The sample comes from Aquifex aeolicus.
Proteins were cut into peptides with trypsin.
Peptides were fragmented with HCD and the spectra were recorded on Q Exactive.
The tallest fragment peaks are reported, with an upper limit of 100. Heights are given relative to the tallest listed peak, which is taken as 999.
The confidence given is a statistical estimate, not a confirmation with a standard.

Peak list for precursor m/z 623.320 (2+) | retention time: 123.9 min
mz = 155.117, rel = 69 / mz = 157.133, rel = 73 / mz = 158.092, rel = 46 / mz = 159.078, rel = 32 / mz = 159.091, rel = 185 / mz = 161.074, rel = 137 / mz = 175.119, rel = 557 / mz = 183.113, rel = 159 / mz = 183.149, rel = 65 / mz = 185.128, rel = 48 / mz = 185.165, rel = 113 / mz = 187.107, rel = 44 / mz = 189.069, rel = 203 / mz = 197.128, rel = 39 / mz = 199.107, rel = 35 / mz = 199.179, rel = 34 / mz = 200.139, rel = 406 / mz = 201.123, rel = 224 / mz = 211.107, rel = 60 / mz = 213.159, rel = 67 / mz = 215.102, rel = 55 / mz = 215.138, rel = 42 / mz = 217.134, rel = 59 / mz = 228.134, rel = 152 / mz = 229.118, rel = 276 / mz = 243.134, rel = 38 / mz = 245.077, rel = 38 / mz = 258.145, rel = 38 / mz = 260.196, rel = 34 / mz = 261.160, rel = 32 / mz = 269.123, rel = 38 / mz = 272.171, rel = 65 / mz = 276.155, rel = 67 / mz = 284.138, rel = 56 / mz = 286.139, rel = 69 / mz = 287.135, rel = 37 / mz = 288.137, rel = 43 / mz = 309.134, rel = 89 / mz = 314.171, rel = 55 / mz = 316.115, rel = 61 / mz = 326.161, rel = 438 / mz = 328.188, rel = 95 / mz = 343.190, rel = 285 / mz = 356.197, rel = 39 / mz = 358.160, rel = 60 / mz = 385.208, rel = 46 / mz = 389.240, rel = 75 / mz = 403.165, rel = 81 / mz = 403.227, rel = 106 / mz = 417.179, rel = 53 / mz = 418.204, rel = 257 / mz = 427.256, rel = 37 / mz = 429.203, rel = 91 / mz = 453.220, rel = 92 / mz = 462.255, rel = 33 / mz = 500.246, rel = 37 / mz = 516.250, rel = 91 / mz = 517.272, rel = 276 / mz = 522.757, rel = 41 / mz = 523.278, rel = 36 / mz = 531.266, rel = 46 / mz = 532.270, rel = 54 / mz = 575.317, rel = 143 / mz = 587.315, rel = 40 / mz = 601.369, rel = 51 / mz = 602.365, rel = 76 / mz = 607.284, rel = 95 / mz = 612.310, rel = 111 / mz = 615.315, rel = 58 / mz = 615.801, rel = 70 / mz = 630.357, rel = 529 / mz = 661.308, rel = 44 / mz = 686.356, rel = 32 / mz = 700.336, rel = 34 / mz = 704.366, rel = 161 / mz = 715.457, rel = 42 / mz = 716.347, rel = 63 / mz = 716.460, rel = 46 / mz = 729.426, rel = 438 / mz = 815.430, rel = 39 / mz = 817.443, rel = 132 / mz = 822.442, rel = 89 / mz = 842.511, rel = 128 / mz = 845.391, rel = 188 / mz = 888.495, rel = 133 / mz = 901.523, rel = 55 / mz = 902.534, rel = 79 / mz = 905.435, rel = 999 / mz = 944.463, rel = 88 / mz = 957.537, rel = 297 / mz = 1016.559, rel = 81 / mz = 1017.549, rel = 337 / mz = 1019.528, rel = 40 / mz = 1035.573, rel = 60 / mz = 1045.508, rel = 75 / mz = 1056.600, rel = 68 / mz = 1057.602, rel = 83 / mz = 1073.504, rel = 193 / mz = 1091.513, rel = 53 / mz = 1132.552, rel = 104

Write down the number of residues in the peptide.
10 residues long.

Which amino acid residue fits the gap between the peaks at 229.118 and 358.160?
The residue mass of glutamate (E) is 129.043, which matches the gap of 129.042.

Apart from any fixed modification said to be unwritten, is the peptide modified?
No, nothing to report.

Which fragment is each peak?
159.091 = imm W, 201.123 = a2, 211.107 = b2-H2O, 229.118 = b2, 258.145 = y2-H2O, 276.155 = y2, 358.160 = b3, 389.240 = y3, 429.203 = b4, 575.317 = y4, 686.356 = y5-H2O, 704.366 = y5, 817.443 = y6, 1132.552 = y9

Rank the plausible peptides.
LDEAIEWLEK
Confidence: 0.99

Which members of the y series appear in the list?
y2, y3, y4, y5, y6 and y9.

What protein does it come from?
Uncharacterized protein (aq_2197, O67941), residues 94 to 103.